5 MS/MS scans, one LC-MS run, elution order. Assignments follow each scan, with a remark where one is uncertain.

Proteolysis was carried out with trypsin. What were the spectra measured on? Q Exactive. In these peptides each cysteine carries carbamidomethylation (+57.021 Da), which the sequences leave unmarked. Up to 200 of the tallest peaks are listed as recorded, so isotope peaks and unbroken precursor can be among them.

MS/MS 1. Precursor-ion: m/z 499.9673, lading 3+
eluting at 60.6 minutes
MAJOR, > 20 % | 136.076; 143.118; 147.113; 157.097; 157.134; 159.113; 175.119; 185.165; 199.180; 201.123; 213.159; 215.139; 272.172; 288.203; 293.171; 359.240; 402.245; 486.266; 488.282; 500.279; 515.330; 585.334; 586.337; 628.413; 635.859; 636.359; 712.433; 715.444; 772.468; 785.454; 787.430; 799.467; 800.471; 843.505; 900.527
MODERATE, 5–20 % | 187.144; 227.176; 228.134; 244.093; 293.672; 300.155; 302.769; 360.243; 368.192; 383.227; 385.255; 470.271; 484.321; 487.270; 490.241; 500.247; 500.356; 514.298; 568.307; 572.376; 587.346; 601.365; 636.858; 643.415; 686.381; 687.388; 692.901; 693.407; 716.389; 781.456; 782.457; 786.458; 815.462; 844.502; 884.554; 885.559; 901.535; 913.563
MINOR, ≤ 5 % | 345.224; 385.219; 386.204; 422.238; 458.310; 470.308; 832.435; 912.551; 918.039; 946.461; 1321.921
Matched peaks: 175.119 -> y1 +R | 288.203 -> y2 +I | 359.240 -> y3 +A | 488.282 -> y4 +E | 585.334 -> y5 +P | 293.171 -> y5++ | 785.454 -> y7 +SL | 635.859 -> y11++ | 227.176 -> b2 +LI | 484.321 -> b4 +TR | 712.433 -> b6 +LD | 799.467 -> b7 +S | 912.551 -> b8 +L | 470.271 -> y4-H2O | 568.307 -> y5-NH3 | 781.456 -> b7-H2O | 199.180 -> a2 | 884.554 -> a8 | 385.219 -> internal RLD | 486.266 -> internal TRLD | 293.672 -> y5++ iso1 | 360.243 -> y3 iso1 | 487.270 -> internal TRLD iso1 | 586.337 -> y5 iso1 | 636.359 -> y11++ iso1 | 636.858 -> y11++ iso2 | 782.457 -> b7-H2O iso1 | 786.458 -> y7 iso1 | 800.471 -> b7 iso1 | 885.559 -> a8 iso1 | 913.563 -> b8 iso1
Call: LITRLDSLPEAIR isolated at M+1
Match confidence: 0.99

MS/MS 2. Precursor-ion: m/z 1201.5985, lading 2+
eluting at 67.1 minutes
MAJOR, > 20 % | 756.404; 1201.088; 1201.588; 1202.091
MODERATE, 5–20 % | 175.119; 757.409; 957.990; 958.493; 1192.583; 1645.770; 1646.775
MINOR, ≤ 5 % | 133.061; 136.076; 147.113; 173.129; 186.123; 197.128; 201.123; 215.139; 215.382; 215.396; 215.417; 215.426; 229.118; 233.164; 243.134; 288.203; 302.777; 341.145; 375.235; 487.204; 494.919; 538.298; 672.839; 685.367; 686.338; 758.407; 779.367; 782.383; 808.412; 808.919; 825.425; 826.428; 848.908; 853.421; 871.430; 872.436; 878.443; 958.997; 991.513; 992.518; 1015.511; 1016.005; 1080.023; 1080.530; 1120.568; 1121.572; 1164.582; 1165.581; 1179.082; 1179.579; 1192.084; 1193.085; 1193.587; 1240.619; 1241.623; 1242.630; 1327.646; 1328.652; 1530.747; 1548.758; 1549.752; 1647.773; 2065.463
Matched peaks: 175.119 -> y1 +R | 288.203 -> y2 +I | 375.235 -> y3 +S | 538.298 -> y4 +Y | 685.367 -> y5 +F | 756.404 -> y6 +A | 871.430 -> y7 +D | 672.839 -> y11++ | 808.412 -> y14++ +TAV | 957.990 -> y17++ +LGE | 1015.511 -> y18++ +D | 1080.023 -> y19++ +E | 243.134 -> b2 +IE | 487.204 -> b4 +ED | 1530.747 -> b14 | 1645.770 -> b15 +D | 853.421 -> y7-H2O | 1164.582 -> y10-NH3 | 1327.646 -> y11-NH3 | 215.139 -> a2 | 1192.084 -> parent-H2O++ | 1192.583 -> parent-NH3++ | 1201.088 -> parent++ | 173.129 -> internal SI-CO | 201.123 -> internal SI | 229.118 -> internal DL | 136.076 -> immonium Y | 757.409 -> y6 iso1 | 758.407 -> y6 iso2 | 808.919 -> y14++ iso1 | 872.436 -> y7 iso1 | 958.493 -> y17++ iso1 | 958.997 -> y17++ iso2 | 1016.005 -> y18++ iso1 | 1080.530 -> y19++ iso1 | 1165.581 -> y10-NH3 iso1 | 1193.085 -> parent-NH3++ iso1 | 1193.587 -> parent-NH3++ iso2 | 1201.588 -> parent++ iso1 | 1202.091 -> parent++ iso2 | 1328.652 -> y11-NH3 iso1 | 1646.775 -> b15 iso1 | 1647.773 -> b15 iso2
Call: IEEDLGETAVYPGRDAFYSIR isolated at M+1
Match confidence: 0.99

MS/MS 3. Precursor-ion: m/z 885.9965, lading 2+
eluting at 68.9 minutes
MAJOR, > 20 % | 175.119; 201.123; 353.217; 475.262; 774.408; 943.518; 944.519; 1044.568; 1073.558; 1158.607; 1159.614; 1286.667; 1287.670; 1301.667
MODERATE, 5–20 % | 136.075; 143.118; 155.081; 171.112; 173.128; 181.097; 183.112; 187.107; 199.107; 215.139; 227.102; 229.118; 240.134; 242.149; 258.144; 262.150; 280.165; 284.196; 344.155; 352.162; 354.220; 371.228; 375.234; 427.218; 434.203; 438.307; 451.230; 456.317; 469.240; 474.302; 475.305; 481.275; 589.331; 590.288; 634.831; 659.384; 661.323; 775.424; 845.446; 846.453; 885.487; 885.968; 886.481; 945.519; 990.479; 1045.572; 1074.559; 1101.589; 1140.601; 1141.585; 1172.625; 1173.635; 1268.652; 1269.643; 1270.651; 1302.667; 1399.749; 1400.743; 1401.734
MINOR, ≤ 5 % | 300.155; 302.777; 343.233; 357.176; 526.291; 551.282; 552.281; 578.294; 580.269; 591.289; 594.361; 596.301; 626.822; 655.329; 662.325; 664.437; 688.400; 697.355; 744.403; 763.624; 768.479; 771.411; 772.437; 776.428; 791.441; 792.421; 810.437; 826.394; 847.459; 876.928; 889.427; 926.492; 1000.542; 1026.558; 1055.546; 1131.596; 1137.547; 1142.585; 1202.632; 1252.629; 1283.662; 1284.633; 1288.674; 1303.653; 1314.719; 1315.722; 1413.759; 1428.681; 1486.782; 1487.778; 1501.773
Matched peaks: 175.119 -> y1 +R | 262.150 -> y2 +S | 375.234 -> y3 +I | 474.302 -> y4 +V | 589.331 -> y5 +D | 688.400 -> y6 +V | 775.424 -> y7 +S | 943.518 -> y9 +PA | 1044.568 -> y10 +T | 1158.607 -> y11 +N | 1286.667 -> y12 +Q | 1399.749 -> y13 +I | 1486.782 -> y14 +S | 171.112 -> b2 +LG | 284.196 -> b3 +L | 371.228 -> b4 +S | 926.492 -> y9-NH3 | 1026.558 -> y10-H2O | 1140.601 -> y11-H2O | 1141.585 -> y11-NH3 | 1268.652 -> y12-H2O | 1269.643 -> y12-NH3 | 634.831 -> y12-H2O++ | 353.217 -> b4-H2O | 594.361 -> b6-H2O | 810.437 -> b8-NH3 | 143.118 -> a2 | 343.233 -> a4 | 885.487 -> parent++ | 173.128 -> internal LS-CO | 181.097 -> internal TP-H2O | 183.112 -> internal LS-H2O | 187.107 -> internal SV | 199.107 -> internal TP | 201.123 -> internal LS | 240.134 -> internal GLS-H2O | 242.149 -> internal IQ | 258.144 -> internal GLS | 344.155 -> internal QNT | 357.176 -> internal TPAS | 354.220 -> b4-H2O iso1 | 475.305 -> y4 iso1 | 776.428 -> y7 iso1 | 944.519 -> y9 iso1 | 945.519 -> y9 iso2 | 1045.572 -> y10 iso1 | 1142.585 -> y11-NH3 iso1 | 1159.614 -> y11 iso1 | 1270.651 -> y12-NH3 iso1 | 1287.670 -> y12 iso1 | 1288.674 -> y12 iso2 | 1400.743 -> y13 iso1 | 1401.734 -> y13 iso2 | 1487.778 -> y14 iso1
Call: LGLSIQNTPASVDVISR isolated at M+1
Match confidence: 0.99

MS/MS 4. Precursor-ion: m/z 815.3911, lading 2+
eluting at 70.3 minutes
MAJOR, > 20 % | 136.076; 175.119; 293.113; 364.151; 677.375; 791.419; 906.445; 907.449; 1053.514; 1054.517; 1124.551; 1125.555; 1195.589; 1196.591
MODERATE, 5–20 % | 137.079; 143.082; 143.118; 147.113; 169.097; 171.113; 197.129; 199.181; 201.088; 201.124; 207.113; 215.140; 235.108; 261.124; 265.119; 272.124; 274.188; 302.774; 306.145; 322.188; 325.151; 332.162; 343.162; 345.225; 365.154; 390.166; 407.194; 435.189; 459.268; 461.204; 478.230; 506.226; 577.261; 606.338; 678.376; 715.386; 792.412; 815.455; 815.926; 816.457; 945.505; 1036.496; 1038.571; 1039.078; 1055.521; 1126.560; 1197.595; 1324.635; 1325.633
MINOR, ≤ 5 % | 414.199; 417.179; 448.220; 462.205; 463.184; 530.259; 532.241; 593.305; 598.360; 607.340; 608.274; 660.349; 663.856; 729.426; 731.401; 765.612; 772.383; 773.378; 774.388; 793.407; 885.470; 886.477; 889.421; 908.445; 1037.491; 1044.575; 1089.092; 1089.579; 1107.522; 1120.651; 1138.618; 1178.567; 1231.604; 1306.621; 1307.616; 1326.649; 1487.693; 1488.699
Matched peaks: 175.119 -> y1 +R | 274.188 -> y2 +V | 345.225 -> y3 +A | 459.268 -> y4 +N | 606.338 -> y5 +F | 677.375 -> y6 +A | 791.419 -> y7 +N | 906.445 -> y8 +N[Deamidated] | 1053.514 -> y9 +F | 1124.551 -> y10 +A | 1195.589 -> y11 +A | 1324.635 -> y12 +E | 1487.693 -> y13 +Y | 143.082 -> b2 +AA | 306.145 -> b3 +Y | 435.189 -> b4 +E | 506.226 -> b5 +A | 577.261 -> b6 +A | 660.349 -> y6-NH3 | 774.388 -> y7-NH3 | 889.421 -> y8-NH3 | 1036.496 -> y9-NH3 | 1107.522 -> y10-NH3 | 1178.567 -> y11-NH3 | 1306.621 -> y12-H2O | 1307.616 -> y12-NH3 | 417.179 -> b4-H2O | 407.194 -> a4 | 478.230 -> a5 | 143.118 -> internal AV-CO | 171.113 -> internal AV | 201.088 -> internal EA | 207.113 -> internal AY-CO | 235.108 -> internal AY | 265.119 -> internal YE-CO | 272.124 -> internal EAA | 293.113 -> internal YE | 364.151 -> internal AYE | 136.076 -> immonium Y | 137.079 -> immonium Y iso1 | 365.154 -> internal AYE iso1 | 607.340 -> y5 iso1 | 678.376 -> y6 iso1 | 907.449 -> y8 iso1 | 908.445 -> y8 iso2 | 1037.491 -> y9-NH3 iso1 | 1054.517 -> y9 iso1 | 1055.521 -> y9 iso2 | 1125.555 -> y10 iso1 | 1126.560 -> y10 iso2 | 1196.591 -> y11 iso1 | 1197.595 -> y11 iso2 | 1325.633 -> y12 iso1 | 1488.699 -> y13 iso1
Call: AAYEAAFN[Deamidated]NAFNAVR
Match confidence: 0.75
Other possibilities: AAYEAAFNN[Deamidated]AFNAVR, 0.25

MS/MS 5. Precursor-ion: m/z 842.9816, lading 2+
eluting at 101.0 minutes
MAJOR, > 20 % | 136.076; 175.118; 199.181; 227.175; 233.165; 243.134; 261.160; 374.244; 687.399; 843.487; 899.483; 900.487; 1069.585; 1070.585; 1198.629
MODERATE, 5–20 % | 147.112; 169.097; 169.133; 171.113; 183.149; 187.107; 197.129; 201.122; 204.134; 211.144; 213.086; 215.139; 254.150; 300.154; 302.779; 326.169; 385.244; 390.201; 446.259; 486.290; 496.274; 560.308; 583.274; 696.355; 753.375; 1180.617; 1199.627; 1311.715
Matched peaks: 147.112 -> y1 +K | 204.134 -> y2 +G | 446.259 -> y4 +EL | 687.399 -> y6 +LQ | 899.483 -> y8 +PN[Deamidated] | 1069.585 -> y10 +GL | 1198.629 -> y11 +E | 1311.715 -> y12 +L | 227.175 -> b2 +IL | 374.244 -> b3 +F | 187.107 -> y2-NH3 | 1180.617 -> y11-H2O | 199.181 -> a2 | 171.113 -> internal GL | 183.149 -> internal LP-CO | 211.144 -> internal LP | 213.086 -> internal PN[Deamidated] | 215.139 -> internal LE-CO | 233.165 -> internal LF-CO | 243.134 -> internal LE | 261.160 -> internal LF | 300.154 -> internal LEG | 326.169 -> internal LPN[Deamidated] | 390.201 -> internal FLE | 583.274 -> internal PN[Deamidated]LQE | 696.355 -> internal PN[Deamidated]LQEL | 900.487 -> y8 iso1 | 1070.585 -> y10 iso1 | 1199.627 -> y11 iso1
Call: ILFLEGLPN[Deamidated]LQELGK
Match confidence: 0.95